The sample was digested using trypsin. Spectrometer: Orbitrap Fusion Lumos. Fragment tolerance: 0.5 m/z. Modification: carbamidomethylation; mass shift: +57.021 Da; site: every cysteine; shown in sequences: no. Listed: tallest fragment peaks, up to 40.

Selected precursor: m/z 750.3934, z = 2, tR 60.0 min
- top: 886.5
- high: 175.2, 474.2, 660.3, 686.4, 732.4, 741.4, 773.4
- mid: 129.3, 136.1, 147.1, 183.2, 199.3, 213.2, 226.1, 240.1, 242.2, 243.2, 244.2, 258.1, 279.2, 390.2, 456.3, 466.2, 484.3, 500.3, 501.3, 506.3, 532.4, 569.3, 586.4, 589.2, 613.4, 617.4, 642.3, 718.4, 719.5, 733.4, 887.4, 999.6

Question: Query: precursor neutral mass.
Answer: In daltons, 1498.772, from (m/z − 1.00728) × 2.

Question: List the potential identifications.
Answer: LSEGNILLADNNAR
Reliability: very high, 98%
Other possibilities: n/a

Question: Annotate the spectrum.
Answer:
175.2	y1
183.2	b2-H2O
456.3	y4-H2O
474.2	y4
484.3	b5-NH3
500.3	y9++
501.3	b5
586.4	a6
589.2	y5
642.3	y6-H2O
660.3	y6
741.4	precursor-H2O++
773.4	y7
886.5	y8
887.4	y8 isotope
999.6	y9

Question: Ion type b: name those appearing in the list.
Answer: b5.

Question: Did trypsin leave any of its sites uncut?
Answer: Missed sites: 0.